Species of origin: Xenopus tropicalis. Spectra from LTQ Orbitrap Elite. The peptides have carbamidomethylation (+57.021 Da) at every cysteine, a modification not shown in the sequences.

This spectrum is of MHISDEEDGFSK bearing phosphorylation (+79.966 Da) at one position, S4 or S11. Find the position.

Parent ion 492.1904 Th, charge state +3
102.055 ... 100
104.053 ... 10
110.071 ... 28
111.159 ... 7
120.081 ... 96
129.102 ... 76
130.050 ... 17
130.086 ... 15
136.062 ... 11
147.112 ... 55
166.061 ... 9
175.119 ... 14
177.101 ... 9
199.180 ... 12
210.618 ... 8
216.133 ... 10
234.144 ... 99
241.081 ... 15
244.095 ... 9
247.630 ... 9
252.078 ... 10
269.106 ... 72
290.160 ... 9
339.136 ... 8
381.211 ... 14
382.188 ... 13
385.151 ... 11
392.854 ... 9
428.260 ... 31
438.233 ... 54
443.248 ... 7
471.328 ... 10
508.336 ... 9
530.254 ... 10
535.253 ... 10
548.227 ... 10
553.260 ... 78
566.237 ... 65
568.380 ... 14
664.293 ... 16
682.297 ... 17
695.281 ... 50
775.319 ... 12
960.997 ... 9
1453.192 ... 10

The modification resides on S4; written in full, MHIS(ph)DEEDGFSK. Evidence: y2 at 234.144, y4 at 438.233 and y5 at 553.260. Fits S4. Does not fit S11.

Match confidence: 99%
What each peak is:
147.112 y1
234.144 y2
381.211 y3
438.233 y4
553.260 y5
682.297 y6
269.106 b2
382.188 b3
129.102 y1-18
130.086 y1-17
216.133 y2-18
210.618 y4-18(2+)
535.253 y5-18
664.293 y6-18
566.237 b5-98
695.281 b6-98
102.055 immonium E
104.053 immonium M
110.071 immonium H
120.081 immonium F